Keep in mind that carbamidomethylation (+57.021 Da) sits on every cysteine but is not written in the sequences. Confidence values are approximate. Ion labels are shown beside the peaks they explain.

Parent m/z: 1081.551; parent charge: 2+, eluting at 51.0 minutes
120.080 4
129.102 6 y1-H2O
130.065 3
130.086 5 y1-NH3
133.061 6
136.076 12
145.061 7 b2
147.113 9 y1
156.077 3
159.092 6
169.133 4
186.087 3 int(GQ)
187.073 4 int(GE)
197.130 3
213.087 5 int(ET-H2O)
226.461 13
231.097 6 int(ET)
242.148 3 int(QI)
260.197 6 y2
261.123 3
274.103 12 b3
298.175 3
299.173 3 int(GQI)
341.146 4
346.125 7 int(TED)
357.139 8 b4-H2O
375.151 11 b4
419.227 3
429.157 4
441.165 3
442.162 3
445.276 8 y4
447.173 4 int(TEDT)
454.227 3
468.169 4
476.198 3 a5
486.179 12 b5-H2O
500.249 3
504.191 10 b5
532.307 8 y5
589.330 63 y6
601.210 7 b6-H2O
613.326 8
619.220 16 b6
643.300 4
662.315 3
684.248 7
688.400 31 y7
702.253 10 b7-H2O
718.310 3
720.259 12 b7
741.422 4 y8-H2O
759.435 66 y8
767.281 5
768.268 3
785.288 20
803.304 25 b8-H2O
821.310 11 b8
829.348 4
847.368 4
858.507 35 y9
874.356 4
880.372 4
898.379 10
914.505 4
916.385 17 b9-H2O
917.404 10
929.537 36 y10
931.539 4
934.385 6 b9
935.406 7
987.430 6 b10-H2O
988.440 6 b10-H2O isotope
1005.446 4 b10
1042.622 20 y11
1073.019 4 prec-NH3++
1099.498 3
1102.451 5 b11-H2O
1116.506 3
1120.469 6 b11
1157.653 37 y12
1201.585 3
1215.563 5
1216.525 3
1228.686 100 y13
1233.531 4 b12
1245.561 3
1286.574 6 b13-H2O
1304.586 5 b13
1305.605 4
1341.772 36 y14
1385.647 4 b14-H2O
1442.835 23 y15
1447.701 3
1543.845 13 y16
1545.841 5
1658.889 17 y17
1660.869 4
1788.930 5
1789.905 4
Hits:
1) SGETEDTTIADLAVAVGSGQIK [99%]
Modified residues: none | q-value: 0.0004 | Order not fixed by the main ion series: S1-G2, G19-Q20

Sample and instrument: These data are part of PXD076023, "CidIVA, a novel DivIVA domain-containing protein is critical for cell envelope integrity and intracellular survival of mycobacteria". Experimental condition: organism: Mycobacterium smegmatis; material: cell lysate immunoprecipitate; treatment: anti-FLAG pull-down; time: 12 h growth. Peptides were produced with trypsin as the protease. Spectra were recorded on orbitrap using HCD fragmentation.